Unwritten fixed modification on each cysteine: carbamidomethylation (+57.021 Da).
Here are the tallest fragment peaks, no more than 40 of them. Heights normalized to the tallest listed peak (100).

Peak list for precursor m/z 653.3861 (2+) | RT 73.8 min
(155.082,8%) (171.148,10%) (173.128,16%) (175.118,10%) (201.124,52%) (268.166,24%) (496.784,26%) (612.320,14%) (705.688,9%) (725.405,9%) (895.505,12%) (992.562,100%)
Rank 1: SLIPGLLQTAHR - 99%
PTMs: none; Formula: C58H100N18O16; Calculated monoisotopic mass: 1304.7565 Da; Cleavages seen: 6 of 11; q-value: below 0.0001; Protein match: Phenylalanine--tRNA ligase beta subunit (pheT, A0AAJ5VDG8); Location: 565-576; Neutral mass: 1304.758 Da; Order not shown by the fragments: S1-L2, G5-L6, Q8-H11
Assignments: 155.082 (PG internal) | 173.128 (a2) | 175.118 (y1) | 201.124 (b2) | 268.166 (IPG internal) | 496.784 (y9++) | 612.320 (y5) | 725.405 (y6) | 895.505 (y8) | 992.562 (y9)

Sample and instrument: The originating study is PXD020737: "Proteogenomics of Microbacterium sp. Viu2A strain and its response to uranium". The sample analysed here came from Microbacterium sp. Experimental condition: strain: Viu2A. Peptides were produced with trypsin as the protease. Spectra were acquired on Q Exactive HF.